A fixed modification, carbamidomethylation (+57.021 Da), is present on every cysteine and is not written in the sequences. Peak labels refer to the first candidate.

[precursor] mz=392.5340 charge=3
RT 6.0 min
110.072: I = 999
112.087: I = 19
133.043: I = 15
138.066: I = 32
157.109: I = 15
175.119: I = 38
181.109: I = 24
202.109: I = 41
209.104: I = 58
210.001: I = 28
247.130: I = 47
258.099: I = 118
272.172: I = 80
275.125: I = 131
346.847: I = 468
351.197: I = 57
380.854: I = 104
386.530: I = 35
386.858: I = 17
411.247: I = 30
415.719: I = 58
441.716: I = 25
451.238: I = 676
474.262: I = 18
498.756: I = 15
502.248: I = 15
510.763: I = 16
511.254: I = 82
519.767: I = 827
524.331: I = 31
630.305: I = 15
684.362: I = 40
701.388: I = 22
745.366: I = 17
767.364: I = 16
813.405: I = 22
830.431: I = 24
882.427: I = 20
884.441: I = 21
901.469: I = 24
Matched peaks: 110.072 (imm. H); 112.087 (imm. R-NH3); 133.043 (imm. C(cam)); 138.066 (b2++); 157.109 (y1-H2O); 175.119 (y1); 181.109 (int(HA-CO)); 209.104 (int(HA)); 247.130 (a2); 272.172 (y2); 275.125 (b2); 346.847 (y8+++); 351.197 (y5++); 386.530 (parent-H2O+++); 386.858 (parent-NH3+++); 411.247 (y3-NH3); 415.719 (y6++); 451.238 (y7++); 510.763 (y8-H2O++); 511.254 (y8-NH3++); 519.767 (y8++); 524.331 (y4-NH3); 684.362 (y5-NH3); 701.388 (y5); 813.405 (y6-NH3); 830.431 (y6); 884.441 (y7-NH3); 901.469 (y7)
Proposed sequence: HHAECLRPR 99%
Mods: only the fixed ones; Monoisotopic mass: 1174.5778 Da; Bond coverage: 6 of 8; Taxon: Homo sapiens; Precursor neutral mass: 1174.580 Da

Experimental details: The sample under study is from Homo sapiens. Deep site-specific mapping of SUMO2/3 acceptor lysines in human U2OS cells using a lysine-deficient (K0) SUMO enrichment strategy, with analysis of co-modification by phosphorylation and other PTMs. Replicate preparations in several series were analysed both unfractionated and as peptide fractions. Sample details: strain: U2OS; material: cells; method: Q Exactive HF; fraction: F5. Digestion enzyme: trypsin. How were the ions fragmented? By HCD.